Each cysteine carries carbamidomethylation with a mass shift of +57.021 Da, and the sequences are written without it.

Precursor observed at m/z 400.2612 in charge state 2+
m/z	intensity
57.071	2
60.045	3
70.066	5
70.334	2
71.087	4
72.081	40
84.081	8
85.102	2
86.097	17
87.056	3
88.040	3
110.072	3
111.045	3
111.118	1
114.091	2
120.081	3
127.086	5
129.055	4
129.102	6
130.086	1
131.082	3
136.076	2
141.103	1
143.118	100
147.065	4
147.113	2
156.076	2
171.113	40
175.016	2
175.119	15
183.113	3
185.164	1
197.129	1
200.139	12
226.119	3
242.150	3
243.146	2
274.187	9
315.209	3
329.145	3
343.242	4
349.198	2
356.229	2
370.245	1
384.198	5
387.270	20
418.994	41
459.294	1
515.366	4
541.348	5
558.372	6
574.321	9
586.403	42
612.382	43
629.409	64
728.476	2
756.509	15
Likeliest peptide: AVAK(+43.01)LVR
Conf.: 0.90
Modifications: carbamylation on K4 | Monoisotopic mass: 798.5076 Da | Precursor mass error: +0.3 ppm | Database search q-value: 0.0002 | Measured neutral mass: 798.508 Da | Order taken from the database: none
Annotation:
mz,ion
143.118,a2
629.409,y5
612.382,y5-NH3
72.081,imm V
171.113,b2
387.270,y3
86.097,imm L/I
175.119,y1
274.187,y2
558.372,y4
541.348,y4-NH3
242.150,b3
315.209,y5²⁺
356.229,y6-NH3²⁺
243.146,int AK(+43.01)
728.476,y6
370.245,y3-NH3

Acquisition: The analysed material came from Pseudomonas aeruginosa BWHPSA046. Sample details: strain: PAO1; material: total cell lysate; extract: streptavidin enrichment of desthiobiotin-clicked proteins. Protease used: trypsin. Spectra were acquired on Q Exactive Plus. Fragment peaks have been charge-reduced to 1+ wherever their charge could be determined.